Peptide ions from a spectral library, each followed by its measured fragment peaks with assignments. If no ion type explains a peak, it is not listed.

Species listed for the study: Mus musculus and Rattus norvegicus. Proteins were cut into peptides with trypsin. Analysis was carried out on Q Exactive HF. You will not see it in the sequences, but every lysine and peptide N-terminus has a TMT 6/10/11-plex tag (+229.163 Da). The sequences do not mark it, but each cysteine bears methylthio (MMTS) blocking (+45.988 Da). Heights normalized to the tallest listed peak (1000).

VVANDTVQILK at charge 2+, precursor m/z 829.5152
mz 201.12 intensity 27 = internal-TV
mz 230.17 intensity 1000 = tag ion
mz 301.24 intensity 224 = a1
mz 329.24 intensity 342 = b1
mz 376.27 intensity 220 = y1
mz 400.31 intensity 35 = a2
mz 428.30 intensity 210 = b2
mz 489.36 intensity 167 = y2
mz 499.34 intensity 103 = b3
mz 613.38 intensity 38 = b4
mz 728.41 intensity 223 = b5
mz 730.50 intensity 109 = y4
mz 820.50 intensity 47 = parent-H2O²⁺
mz 821.00 intensity 148 = parent-NH3²⁺
mz 928.52 intensity 50 = b7
mz 930.61 intensity 121 = y6
mz 1056.58 intensity 54 = b8
mz 1230.72 intensity 108 = y9
mz 1329.78 intensity 108 = y10
ID confidence: 0.99

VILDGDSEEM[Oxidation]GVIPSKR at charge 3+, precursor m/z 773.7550
mz 112.09 intensity 26 = Imm-R-NH3
mz 158.09 intensity 51 = y1-NH3
mz 175.12 intensity 203 = y1
mz 230.17 intensity 1000 = tag ion
mz 301.24 intensity 207 = a1
mz 329.24 intensity 320 = b1
mz 442.32 intensity 221 = b2
mz 555.40 intensity 84 = b3
mz 670.43 intensity 178 = b4
mz 699.43 intensity 98 = y4-NH3
mz 716.46 intensity 108 = y4
mz 739.39 intensity 43 = y11²⁺
mz 752.42 intensity 866 = parent-CH4SO³⁺
mz 793.42 intensity 84 = y13-CH4SO²⁺
mz 825.42 intensity 32 = y13²⁺
mz 842.48 intensity 91 = b6
mz 1058.55 intensity 37 = b8
mz 1187.59 intensity 33 = b9
ID confidence: 0.99

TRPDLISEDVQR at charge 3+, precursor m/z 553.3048
mz 112.09 intensity 100 = Imm-R-NH3
mz 158.09 intensity 108 = y1-NH3
mz 175.12 intensity 378 = y1
mz 189.09 intensity 40 = internal-SE-CO
mz 201.12 intensity 33 = internal-IS
mz 213.09 intensity 150 = internal-PD
mz 217.08 intensity 101 = internal-SE
mz 228.13 intensity 35 = internal-VQ
mz 230.17 intensity 311 = tag ion
mz 245.07 intensity 36 = internal-ED
mz 286.15 intensity 81 = y2-NH3
mz 303.18 intensity 30 = y2
mz 303.22 intensity 34 = a1
mz 314.21 intensity 227 = internal-LIS
mz 326.17 intensity 38 = internal-PDL
mz 331.22 intensity 45 = b1
mz 332.11 intensity 169 = internal-SED
mz 350.20 intensity 1000 = b4²⁺
mz 402.24 intensity 354 = y3
mz 463.28 intensity 38 = b6²⁺
mz 470.29 intensity 219 = b2-NH3
mz 506.80 intensity 31 = b7²⁺
mz 517.27 intensity 79 = y4
mz 571.32 intensity 96 = b8²⁺
mz 628.83 intensity 726 = b9²⁺
mz 646.31 intensity 45 = y5
mz 678.37 intensity 40 = b10²⁺
mz 678.87 intensity 41 = b10²⁺ M+1
mz 682.37 intensity 335 = b4-NH3
mz 699.39 intensity 72 = b4
mz 733.34 intensity 253 = y6
mz 742.40 intensity 81 = b11²⁺
mz 795.45 intensity 89 = b5-NH3
mz 846.43 intensity 91 = y7
mz 959.51 intensity 292 = y8
ID confidence: 0.99

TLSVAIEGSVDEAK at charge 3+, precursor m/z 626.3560
mz 159.11 intensity 44 = internal-SV-CO
mz 187.11 intensity 60 = internal-SV
mz 201.12 intensity 67 = internal-LS
mz 230.17 intensity 1000 = tag ion
mz 331.22 intensity 98 = b1
mz 376.27 intensity 899 = y1
mz 444.30 intensity 222 = b2
mz 447.31 intensity 312 = y2
mz 513.32 intensity 111 = b3-H2O
mz 531.33 intensity 404 = b3
mz 576.35 intensity 226 = y3
mz 612.39 intensity 105 = b4-H2O
mz 630.40 intensity 336 = b4
mz 691.38 intensity 369 = y4
mz 701.44 intensity 623 = b5
mz 814.52 intensity 253 = b6
mz 934.50 intensity 97 = y7
ID confidence: 0.99

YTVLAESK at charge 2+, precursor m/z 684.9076
mz 136.07 intensity 142 = Imm-Y
mz 230.17 intensity 1000 = tag ion
mz 365.24 intensity 96 = a1
mz 376.27 intensity 101 = y1
mz 393.23 intensity 186 = b1
mz 463.31 intensity 85 = y2
mz 466.28 intensity 56 = a2
mz 494.28 intensity 160 = b2
mz 565.35 intensity 21 = a3
mz 575.34 intensity 19 = b3-H2O
mz 592.35 intensity 86 = y3
mz 593.35 intensity 146 = b3
mz 663.38 intensity 116 = y4
mz 706.43 intensity 78 = b4
mz 776.46 intensity 121 = y5
mz 906.51 intensity 62 = b6
mz 976.58 intensity 116 = y7
ID confidence: 0.99